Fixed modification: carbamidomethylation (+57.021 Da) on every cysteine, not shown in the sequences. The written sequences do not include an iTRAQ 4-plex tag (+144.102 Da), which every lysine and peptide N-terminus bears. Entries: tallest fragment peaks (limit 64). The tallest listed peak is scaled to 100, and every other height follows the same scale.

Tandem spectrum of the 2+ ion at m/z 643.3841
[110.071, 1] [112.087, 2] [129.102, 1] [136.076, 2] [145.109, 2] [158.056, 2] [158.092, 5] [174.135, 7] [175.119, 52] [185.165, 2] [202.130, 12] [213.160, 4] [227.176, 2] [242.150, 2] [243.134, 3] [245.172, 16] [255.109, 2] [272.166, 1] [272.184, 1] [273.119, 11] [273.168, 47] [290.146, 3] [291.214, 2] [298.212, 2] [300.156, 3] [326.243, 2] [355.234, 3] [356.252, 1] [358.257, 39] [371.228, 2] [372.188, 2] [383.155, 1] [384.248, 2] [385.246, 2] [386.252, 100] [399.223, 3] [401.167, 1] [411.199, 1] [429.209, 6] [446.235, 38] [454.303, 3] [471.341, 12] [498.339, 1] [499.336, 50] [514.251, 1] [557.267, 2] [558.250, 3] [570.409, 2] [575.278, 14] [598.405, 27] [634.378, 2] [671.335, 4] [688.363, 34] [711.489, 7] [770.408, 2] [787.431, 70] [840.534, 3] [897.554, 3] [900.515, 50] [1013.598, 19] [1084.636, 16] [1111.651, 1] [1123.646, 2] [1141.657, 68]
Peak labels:
ion	m/z
immonium R-NH3	112.087
whole tag	145.109
y1-NH3	158.092
a1	174.135
y1	175.119
int. IV-CO	185.165
b1	202.130
int. IV	213.160
int. LI	227.176
int. LE	243.134
a2	245.172
y2-NH3	273.119
b2	273.168
y2	290.146
int. ALI	298.212
int. LEG	300.156
int. LIV	326.243
a3	358.257
y3-NH3	372.188
b3	386.252
int. VLEG	399.223
int. EGVD	401.167
y4-NH3	429.209
y4	446.235
a4	471.341
b4	499.336
y5-H2O	557.267
y5-NH3	558.250
a5	570.409
y5	575.278
b5	598.405
precursor-H2O 2+	634.378
y6-NH3	671.335
y6	688.363
b6	711.489
y7-NH3	770.408
y7	787.431
b7	840.534
b8	897.554
y8	900.515
y9	1013.598
y10	1084.636
b10	1111.651
Shortlist:
1. GALIVLEGVDR 99%
PTMs: only the fixed ones | Molecular formula: C54[13C]3H100N15[15N]O17 | Monoisotopic mass: 1284.7523 Da | Backbone bonds with an ion: 10 of 10 | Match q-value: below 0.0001 | Protein match: Thymidylate kinase (Dtymk, P97930) | Taxon: Mus musculus | Neutral mass: 1284.754 Da

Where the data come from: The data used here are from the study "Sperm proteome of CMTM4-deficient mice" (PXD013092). The sample material stems from Mus musculus. Sample details: material: sperm; itraq mix: Cmtm4 knockout and wild type. The protease used was trypsin. Which instrument? Q Exactive.